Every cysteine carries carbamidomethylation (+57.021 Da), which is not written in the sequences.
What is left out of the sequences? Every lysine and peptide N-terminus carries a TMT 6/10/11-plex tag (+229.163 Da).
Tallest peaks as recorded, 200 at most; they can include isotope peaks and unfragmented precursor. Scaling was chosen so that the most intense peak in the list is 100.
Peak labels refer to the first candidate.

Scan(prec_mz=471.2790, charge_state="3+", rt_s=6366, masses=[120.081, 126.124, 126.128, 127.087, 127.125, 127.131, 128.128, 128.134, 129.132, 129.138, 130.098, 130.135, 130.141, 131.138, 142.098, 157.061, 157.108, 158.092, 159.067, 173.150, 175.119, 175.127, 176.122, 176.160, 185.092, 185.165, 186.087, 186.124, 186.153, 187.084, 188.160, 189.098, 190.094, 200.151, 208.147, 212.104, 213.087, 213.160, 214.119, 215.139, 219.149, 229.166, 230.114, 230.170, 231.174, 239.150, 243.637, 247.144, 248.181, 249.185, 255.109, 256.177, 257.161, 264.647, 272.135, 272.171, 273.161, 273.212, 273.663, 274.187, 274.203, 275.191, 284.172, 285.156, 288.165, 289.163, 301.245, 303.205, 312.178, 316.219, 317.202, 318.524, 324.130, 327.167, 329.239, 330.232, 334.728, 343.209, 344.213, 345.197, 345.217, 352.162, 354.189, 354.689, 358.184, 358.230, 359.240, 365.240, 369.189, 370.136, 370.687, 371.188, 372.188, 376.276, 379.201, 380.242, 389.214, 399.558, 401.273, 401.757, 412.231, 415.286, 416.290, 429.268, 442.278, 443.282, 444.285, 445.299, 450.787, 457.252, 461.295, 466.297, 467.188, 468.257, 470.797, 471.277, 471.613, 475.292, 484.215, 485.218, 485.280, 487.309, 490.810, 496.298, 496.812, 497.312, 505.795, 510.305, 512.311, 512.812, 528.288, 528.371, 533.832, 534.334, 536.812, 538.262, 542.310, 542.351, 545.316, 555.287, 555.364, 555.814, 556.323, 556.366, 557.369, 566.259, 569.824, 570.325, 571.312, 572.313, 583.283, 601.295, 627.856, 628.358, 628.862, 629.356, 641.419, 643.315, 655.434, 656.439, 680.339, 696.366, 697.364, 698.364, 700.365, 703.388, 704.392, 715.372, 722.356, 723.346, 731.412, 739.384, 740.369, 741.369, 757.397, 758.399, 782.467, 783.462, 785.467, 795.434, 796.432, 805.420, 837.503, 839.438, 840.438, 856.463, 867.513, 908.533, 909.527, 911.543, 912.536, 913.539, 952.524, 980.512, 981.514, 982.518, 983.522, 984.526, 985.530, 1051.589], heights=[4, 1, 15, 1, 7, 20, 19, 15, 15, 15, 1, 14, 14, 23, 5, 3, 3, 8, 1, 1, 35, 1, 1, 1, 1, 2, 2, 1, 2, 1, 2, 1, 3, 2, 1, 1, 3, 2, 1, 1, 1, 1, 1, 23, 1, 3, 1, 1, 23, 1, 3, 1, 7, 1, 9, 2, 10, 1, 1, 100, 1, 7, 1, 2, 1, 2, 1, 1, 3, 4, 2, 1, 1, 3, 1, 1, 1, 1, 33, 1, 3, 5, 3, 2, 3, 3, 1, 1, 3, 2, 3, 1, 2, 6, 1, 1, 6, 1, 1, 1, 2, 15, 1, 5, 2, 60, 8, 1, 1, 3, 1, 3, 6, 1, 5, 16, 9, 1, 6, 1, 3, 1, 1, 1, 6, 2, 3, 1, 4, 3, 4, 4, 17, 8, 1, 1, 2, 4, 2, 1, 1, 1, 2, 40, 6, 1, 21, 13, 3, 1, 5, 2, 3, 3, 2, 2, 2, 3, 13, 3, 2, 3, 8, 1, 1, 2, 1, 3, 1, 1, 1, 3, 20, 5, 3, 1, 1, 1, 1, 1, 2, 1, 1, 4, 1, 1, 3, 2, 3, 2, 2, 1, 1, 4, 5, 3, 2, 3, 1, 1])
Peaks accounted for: 175.119 y(1)+ +R; 274.187 y(2)+ +V; 389.214 y(3)+ +D; 545.316 y(4)+ +R; 273.161 y(4)++; 757.397 y(6)+ +PD; 379.201 y(6)++; 856.463 y(7)+ +V; 485.280 y(8)++ +L; 344.213 b(1)+ +N; 443.282 b(2)+ +V; 556.366 b(3)+ +L; 655.434 b(4)+ +V; 867.513 b(6)+ +PD; 512.311 b(7)++ +R; 569.824 b(8)++ +D; 157.108 y(1)-H2O+; 158.092 y(1)-NH3+; 256.177 y(2)-H2O+; 257.161 y(2)-NH3+; 372.188 y(3)-NH3+; 528.288 y(4)-NH3+; 264.647 y(4)-NH3++; 643.315 y(5)-NH3+; 739.384 y(6)-H2O+; 740.369 y(6)-NH3+; 370.687 y(6)-NH3++; 839.438 y(7)-NH3+; 952.524 y(8)-NH3+; 1051.589 y(9)-NH3+; 316.219 a(1)+; 415.286 a(2)+; 528.371 a(3)+; 471.277 precursor+++; 185.092 internal PD-CO; 185.165 internal VL-CO; 213.087 internal PD; 213.160 internal VL; 272.135 internal DR; 369.189 internal PDR; 468.257 internal VPDR; 484.215 internal PDRD; 583.283 internal PDRDV; 230.170 tag ion; 126.124 reporter; 126.128 reporter; 127.125 reporter; 127.131 reporter; 128.128 reporter; 128.134 reporter; 129.132 reporter; 129.138 reporter; 130.135 reporter; 130.141 reporter; 131.138 reporter; 176.122 y(1)+ isotope; 231.174 tag ion isotope; 273.663 y(4)++ isotope; 275.191 y(2)+ isotope; 345.217 b(1)+ isotope; 371.188 y(6)-NH3++ isotope; 416.290 a(2)+ isotope; 444.285 b(2)+ isotope; 471.613 precursor+++ isotope; 485.218 internal PDRD isotope; 512.812 b(7)++ isotope; 557.369 b(3)+ isotope; 570.325 b(8)++ isotope; 656.439 b(4)+ isotope; 741.369 y(6)-NH3+ isotope; 758.399 y(6)+ isotope; 840.438 y(7)-NH3+ isotope
Top candidate: NVLVPDRDVR - 99%
Monoisotopic mass: 1410.8146 Da
Error: +0.4 ppm
Explained intensity: 71%
Bonds covered: 8 of 9
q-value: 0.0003
From protein: Huntingtin (HTT, P42858)
Residues: 699-708
Order not fixed by the main ion series: P5-D6

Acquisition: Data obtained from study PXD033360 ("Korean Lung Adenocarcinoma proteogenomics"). The sample derives from Homo sapiens. Conditions of this sample: material: lung tissue; clinical group: never-smoker lung adenocarcinoma without EGFR or ALK alteration; extract: tryptic peptides, high-pH reversed-phase fraction, global proteome; fraction: 18. The enzyme used for digestion was trypsin. The spectra come from Q Exactive, and fragmentation was by HCD.